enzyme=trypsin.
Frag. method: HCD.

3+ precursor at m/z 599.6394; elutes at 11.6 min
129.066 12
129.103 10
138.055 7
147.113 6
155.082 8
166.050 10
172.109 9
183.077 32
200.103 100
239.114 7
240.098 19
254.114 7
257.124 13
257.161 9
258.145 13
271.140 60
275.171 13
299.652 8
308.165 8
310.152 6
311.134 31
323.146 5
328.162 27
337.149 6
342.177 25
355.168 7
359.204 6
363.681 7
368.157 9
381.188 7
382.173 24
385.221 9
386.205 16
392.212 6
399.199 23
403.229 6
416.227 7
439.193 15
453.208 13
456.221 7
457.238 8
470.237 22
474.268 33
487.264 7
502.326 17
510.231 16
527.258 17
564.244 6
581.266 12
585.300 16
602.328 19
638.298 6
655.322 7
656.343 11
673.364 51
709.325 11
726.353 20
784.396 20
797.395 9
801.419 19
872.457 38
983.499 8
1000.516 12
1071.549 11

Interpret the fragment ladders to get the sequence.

The precursor at m/z 599.6394 with charge 3+ has a neutral mass of 1795.896 Da.

Reading the y ions from the C-terminus, with water plus a proton (19.018) as the start:
y1 147.113: +128.095 = K
y2 275.171: +128.058 = Q
y3 403.229: +128.058 = Q
y4 474.268: +71.039 = A
y5 602.328: +128.060 = Q
y6 673.364: +71.036 = A
y7 801.419: +128.055 = Q
y8 872.457: +71.038 = A
y9 1000.516: +128.059 = Q
y10 1071.549: +71.033 = A
End of the y ladder to MH+: 725.35 = an unread stretch

b ions, from the N-terminus, starting at a proton (1.007):
b2 200.103: +199.096 = a gap that may be A + Q (this step gives no order)
b3 271.140: +71.037 = A
b4 342.177: +71.037 = A
b5 470.237: +128.060 = Q
b7 726.353: +256.116 = maybe Q + Q
b8 797.395: +71.042 = A

So far the sequence reads (199.096 Da)AAQ(256.116 Da)AQAQAQAQQK, with masses in place of the unread parts.

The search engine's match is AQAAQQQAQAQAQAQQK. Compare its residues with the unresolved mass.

199.096 = AQ (calculated 199.096)
256.116 = QQ (calculated 256.117)
Peptide mass: 1795.893 Da (calculated).

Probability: 99%
Peak identities: 147.113 -> y1, 275.171 -> y2, 403.229 -> y3, 474.268 -> y4, 602.328 -> y5, 673.364 -> y6, 801.419 -> y7, 872.457 -> y8, 1000.516 -> y9, 1071.549 -> y10, 200.103 -> b2, 271.140 -> b3, 342.177 -> b4, 470.237 -> b5, 726.353 -> b7, 797.395 -> b8, 129.103 -> y1-H2O, 257.161 -> y2-H2O, 258.145 -> y2-NH3, 385.221 -> y3-H2O, 386.205 -> y3-NH3, 457.238 -> y4-NH3, 585.300 -> y5-NH3, 656.343 -> y6-NH3, 784.396 -> y7-NH3, 983.499 -> y9-NH3, 183.077 -> b2-NH3, 254.114 -> b3-NH3, 453.208 -> b5-NH3, 581.266 -> b6-NH3, 709.325 -> b7-NH3, 172.109 -> a2, 257.124 -> int. QQ, 328.162 -> int. AQQ, 399.199 -> int. QAAQ, 456.221 -> int. AQQQ